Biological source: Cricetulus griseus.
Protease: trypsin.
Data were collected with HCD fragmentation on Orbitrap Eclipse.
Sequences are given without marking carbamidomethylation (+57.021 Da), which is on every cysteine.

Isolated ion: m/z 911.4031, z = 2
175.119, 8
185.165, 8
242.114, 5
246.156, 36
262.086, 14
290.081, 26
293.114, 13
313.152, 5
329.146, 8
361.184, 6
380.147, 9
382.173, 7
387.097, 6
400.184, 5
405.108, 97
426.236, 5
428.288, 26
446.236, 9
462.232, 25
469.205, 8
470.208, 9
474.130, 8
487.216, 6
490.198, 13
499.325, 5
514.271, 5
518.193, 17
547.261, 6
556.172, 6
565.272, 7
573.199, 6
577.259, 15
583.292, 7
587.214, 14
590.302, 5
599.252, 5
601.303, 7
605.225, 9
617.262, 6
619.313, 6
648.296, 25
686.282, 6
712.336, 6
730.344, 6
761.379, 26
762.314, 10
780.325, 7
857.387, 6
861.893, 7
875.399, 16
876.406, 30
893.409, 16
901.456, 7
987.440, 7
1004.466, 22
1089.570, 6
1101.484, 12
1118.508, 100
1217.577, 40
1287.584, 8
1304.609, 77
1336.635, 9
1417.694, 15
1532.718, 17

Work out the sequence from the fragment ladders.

From precursor m/z 911.4031 and charge 2+, the neutral mass comes to 1820.792 Da.

y series, C-terminal residue first, counted from water plus a proton (19.018):
y1 175.119: +156.101 = R
y2 246.156: +71.037 = A
y3 361.184: +115.028 = D
y4 462.232: +101.048 = T
y5 577.259: +115.027 = D
y6 648.296: +71.037 = A
y7 761.379: +113.083 = L/I
y8 876.406: +115.027 = D
y9 1004.466: +128.060 = Q
y10 1118.508: +114.042 = N
y11 1217.577: +99.069 = V
y12 1304.609: +87.032 = S
y13 1417.694: +113.085 = L/I
y14 1532.718: +115.024 = D
MH+ minus the last y ion: 289.08 = possibly C(+57.02) + E (order not shown)

b series, read from the N-terminus, beginning at a proton (1.007):
b2 290.081: +289.074 = possibly C(+57.02) + E (order not shown)
b3 405.108: +115.027 = D
b4 518.193: +113.085 = L/I
b5 605.225: +87.032 = S

That gives [gap 289.074]DLSVNQDLADTDAR; these steps do not settle the rest. Leu and Ile weigh the same, so both are written L.

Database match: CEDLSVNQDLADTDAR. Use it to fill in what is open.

289.074 Da is C[Carbamidomethyl]E, whose residues add up to 289.073.
The whole peptide comes to 1820.785 Da, against 1820.792 measured.

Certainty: 99%
Fragment assignments:
175.12	y1
246.16	y2
262.09	a2
290.08	b2
361.18	y3
387.10	b3-H2O
405.11	b3
462.23	y4
490.20	a4
518.19	b4
577.26	y5
587.21	b5-H2O
605.23	b5
648.30	y6
686.28	b6-H2O
761.38	y7
876.41	y8
987.44	y9-NH3
1004.47	y9
1101.48	y10-NH3
1118.51	y10
1217.58	y11
1287.58	y12-NH3
1304.61	y12
1417.69	y13
1532.72	y14